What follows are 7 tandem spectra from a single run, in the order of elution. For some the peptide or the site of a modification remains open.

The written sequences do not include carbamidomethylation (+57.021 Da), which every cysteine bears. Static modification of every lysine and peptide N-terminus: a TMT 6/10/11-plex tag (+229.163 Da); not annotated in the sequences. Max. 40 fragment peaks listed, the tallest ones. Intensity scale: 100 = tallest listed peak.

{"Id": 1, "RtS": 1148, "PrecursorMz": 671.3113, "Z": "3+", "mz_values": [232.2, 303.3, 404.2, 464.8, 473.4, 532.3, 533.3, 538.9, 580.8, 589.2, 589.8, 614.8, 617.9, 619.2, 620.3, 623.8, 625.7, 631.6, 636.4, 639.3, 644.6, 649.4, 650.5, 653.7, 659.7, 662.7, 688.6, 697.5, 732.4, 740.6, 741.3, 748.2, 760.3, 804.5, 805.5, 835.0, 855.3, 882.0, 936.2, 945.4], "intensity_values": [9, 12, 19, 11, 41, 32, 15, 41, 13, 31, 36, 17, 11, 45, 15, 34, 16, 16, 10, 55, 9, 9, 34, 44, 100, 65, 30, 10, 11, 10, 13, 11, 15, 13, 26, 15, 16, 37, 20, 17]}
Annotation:
y2 232.2
y3 303.3
y4 404.2
y6 532.3
y6 M+1 533.3
b3 or b8²⁺ 589.2
y7 619.2
y7 M+1 620.3
b9-H2O²⁺ 623.8
b10²⁺ 697.5
b11²⁺ 740.6
y8 748.2
b12-H2O²⁺ 760.3
b14²⁺ 855.3
b15-H2O²⁺ 882.0
y10 936.2
b6 945.4
Assignment: ETENNQMTSESGATAGR
Confidence: very strong
Monoisotopic mass: 2010.9116 Da | Matched intensity: 35% | Bond coverage: 8 of 16 | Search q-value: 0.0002 | Precursor neutral mass: 2010.912 Da | Residues the ladder does not order: E1-Q6, T8-S9, G12-A13, G16-R17

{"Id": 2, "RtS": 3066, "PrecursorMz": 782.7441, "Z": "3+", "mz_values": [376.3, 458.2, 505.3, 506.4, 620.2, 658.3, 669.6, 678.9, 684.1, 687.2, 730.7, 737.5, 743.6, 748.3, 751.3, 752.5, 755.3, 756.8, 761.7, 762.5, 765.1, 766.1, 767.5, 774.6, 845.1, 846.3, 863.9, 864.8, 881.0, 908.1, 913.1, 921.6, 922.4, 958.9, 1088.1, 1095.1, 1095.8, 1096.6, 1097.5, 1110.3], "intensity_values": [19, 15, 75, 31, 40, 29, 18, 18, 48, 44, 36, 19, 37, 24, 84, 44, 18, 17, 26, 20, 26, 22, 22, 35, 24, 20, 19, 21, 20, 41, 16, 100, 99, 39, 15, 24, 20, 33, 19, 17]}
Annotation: nothing assigned
Assignment: no confident match
Precursor neutral mass: 2345.210 Da

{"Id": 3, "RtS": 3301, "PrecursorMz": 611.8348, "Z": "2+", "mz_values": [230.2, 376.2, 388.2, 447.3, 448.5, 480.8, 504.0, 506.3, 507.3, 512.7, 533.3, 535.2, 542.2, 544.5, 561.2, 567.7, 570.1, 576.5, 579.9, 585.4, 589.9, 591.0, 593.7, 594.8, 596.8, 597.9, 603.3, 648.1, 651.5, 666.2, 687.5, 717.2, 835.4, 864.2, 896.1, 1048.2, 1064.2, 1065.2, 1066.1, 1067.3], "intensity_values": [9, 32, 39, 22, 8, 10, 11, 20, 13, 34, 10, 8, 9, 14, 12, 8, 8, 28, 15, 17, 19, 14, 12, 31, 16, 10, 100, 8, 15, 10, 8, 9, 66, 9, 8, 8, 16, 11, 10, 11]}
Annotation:
y3 388.2
b2 506.3
y6 717.2
b5 835.4
y7 864.2
Assignment: EFLTDVNR
Confidence: weak
Precursor neutral mass: 1221.655 Da

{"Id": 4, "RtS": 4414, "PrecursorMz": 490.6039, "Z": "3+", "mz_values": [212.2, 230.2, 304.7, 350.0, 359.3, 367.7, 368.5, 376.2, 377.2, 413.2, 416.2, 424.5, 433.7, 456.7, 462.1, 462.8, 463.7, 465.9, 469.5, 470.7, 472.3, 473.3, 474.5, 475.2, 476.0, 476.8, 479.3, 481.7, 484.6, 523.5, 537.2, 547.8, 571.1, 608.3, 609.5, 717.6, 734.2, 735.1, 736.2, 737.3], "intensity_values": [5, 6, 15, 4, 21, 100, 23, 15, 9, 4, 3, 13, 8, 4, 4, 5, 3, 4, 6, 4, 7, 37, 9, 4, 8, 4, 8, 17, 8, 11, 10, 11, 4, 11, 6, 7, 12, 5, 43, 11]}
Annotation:
b3²⁺ 304.7
y1-NH3 or y4-NH3²⁺ 359.3
y4²⁺ 367.7
y1 376.2
y2 523.5
b2 537.2
b7²⁺ 547.8
b3 608.3
b3 M+1 609.5
y4 734.2
y4 M+1 735.1
b4 736.2
b4 M+1 737.3
Assignment: CFAQPNFK
Confidence: very strong
Monoisotopic mass: 1468.7903 Da | Matched intensity: 56% | Bond coverage: 5 of 7 | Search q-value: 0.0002 | Precursor neutral mass: 1468.790 Da | Residues the ladder does not order: C1-F2, P5-N6

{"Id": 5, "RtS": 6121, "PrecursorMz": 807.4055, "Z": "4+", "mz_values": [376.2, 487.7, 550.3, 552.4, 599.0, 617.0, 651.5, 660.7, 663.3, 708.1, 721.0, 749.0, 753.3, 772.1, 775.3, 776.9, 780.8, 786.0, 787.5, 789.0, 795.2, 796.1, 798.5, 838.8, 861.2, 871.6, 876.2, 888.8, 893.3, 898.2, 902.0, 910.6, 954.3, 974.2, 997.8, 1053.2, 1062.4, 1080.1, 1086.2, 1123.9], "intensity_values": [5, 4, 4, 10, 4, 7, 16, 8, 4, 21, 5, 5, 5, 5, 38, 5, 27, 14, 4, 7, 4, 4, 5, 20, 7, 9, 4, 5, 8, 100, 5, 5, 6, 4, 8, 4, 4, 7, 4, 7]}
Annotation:
b8²⁺ 552.4
y12²⁺ 721.0
y15²⁺ 898.2
y17²⁺ or b16-H2O²⁺ 997.8
y18²⁺ 1062.4
b18²⁺ 1086.2
Assignment: NTSSLELEESLPEQPETGRQEEELPR
Confidence: strong
Monoisotopic mass: 3225.5840 Da | Matched intensity: 32% | Bond coverage: 4 of 25 | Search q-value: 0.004 | Precursor neutral mass: 3225.593 Da | Residues the ladder does not order: N1-E8, E9-L11, P12-Q14, P15-G18, R19-R26

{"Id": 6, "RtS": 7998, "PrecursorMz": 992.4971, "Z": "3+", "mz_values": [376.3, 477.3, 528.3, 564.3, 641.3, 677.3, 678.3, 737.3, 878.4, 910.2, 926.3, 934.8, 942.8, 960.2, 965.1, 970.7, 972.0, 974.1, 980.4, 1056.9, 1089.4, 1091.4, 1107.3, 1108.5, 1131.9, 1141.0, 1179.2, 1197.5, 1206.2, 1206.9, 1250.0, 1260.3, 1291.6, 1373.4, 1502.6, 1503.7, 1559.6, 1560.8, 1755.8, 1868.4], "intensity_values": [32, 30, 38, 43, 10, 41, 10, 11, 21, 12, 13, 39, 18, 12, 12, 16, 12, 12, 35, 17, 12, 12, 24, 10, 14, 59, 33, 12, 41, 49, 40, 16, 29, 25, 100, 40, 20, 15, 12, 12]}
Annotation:
y1 376.3
y2 477.3
y3 564.3
y4 677.3
y4 M+1 678.3
y12²⁺ 737.3
b14²⁺ 878.4
b15²⁺ 934.8
b17²⁺ 1056.9
b18-H2O²⁺ 1091.4
b19-H2O²⁺ 1141.0
b20-H2O²⁺ 1197.5
b20²⁺ 1206.9
b21²⁺ 1250.0
b22-H2O²⁺ 1291.6
b10 1373.4
b11 1502.6
b11 M+1 1503.7
b12 1559.6
b12 M+1 1560.8
b14 1755.8
Assignment: NEENEQDGDLEGPVIDESVLSTK
Confidence: strong
Monoisotopic mass: 2974.4661 Da | Matched intensity: 65% | Bond coverage: 10 of 22 | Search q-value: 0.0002 | Precursor neutral mass: 2974.469 Da | Residues the ladder does not order: N1-L10, P13-V14, D16-E17, S18-V19

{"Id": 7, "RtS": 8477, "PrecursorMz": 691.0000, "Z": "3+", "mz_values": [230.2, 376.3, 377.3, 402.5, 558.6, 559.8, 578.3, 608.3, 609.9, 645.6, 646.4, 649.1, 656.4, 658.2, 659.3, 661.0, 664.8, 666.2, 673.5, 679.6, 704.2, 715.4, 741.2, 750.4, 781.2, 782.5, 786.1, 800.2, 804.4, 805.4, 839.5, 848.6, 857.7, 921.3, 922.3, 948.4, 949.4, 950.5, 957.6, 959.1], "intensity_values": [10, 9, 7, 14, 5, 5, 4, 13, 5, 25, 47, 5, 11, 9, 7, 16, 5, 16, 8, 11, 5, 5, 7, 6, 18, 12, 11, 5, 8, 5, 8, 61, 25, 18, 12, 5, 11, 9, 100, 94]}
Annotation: nothing assigned
Assignment: not identified
Precursor neutral mass: 2069.978 Da

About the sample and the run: The specimen is from Homo sapiens. Recorded for this sample: run type: fraction series; material: hiPSC-derived pancreatic endocrine cells and adult pancreatic islets (mixed in TMT pool); extract: basic pH reversed-phase peptide fraction. The protein sample was treated with trypsin for digestion. Fragmentation by CID; spectra measured on Orbitrap Fusion. Fragment masses are of low resolution, good to about 0.5 m/z.